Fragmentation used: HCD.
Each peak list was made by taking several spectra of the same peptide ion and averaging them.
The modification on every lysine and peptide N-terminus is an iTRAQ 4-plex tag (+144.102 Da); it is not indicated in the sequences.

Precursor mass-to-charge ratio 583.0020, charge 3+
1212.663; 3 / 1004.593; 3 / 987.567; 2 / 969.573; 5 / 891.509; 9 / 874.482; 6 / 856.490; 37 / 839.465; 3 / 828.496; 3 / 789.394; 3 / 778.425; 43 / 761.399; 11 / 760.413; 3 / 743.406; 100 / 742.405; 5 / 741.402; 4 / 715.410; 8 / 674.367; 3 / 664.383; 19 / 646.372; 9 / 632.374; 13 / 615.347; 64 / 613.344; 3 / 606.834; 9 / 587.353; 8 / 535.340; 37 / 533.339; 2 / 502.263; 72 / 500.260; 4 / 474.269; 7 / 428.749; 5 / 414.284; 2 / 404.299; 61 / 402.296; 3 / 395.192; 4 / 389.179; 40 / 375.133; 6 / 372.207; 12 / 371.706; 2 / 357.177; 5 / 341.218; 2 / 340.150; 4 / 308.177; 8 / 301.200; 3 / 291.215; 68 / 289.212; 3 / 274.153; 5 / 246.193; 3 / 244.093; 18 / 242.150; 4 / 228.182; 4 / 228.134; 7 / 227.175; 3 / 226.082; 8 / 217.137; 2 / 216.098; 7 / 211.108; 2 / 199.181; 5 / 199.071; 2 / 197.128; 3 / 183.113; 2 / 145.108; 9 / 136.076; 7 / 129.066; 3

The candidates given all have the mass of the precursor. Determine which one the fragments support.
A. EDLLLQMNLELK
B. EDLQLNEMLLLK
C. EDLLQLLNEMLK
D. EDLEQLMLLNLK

Answer: C

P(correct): 99%
Marked peaks: {"145.108": "tag ion", "199.181": "internal-LL-CO", "216.098": "internal-NE-CO", "226.082": "internal-NE-H2O", "227.175": "internal-LL", "228.134": "internal-LN", "242.150": "internal-LQ", "244.093": "internal-NE", "274.153": "b1", "291.215": "y1", "341.218": "internal-LLN", "357.177": "internal-LNE", "375.133": "internal-NEM", "389.179": "b2", "404.299": "y2", "474.269": "a3", "502.263": "b3", "535.340": "y3", "587.353": "a4", "615.347": "b4", "646.372": "y4-H2O", "664.383": "y4", "715.410": "a5", "743.406": "b5", "760.413": "y5-H2O", "761.399": "y5-NH3", "778.425": "y5", "828.496": "a6", "839.465": "b6-NH3", "856.490": "b6", "874.482": "y6-NH3", "891.509": "y6", "969.573": "b7", "987.567": "y7-NH3", "1004.593": "y7", "1212.663": "b9"}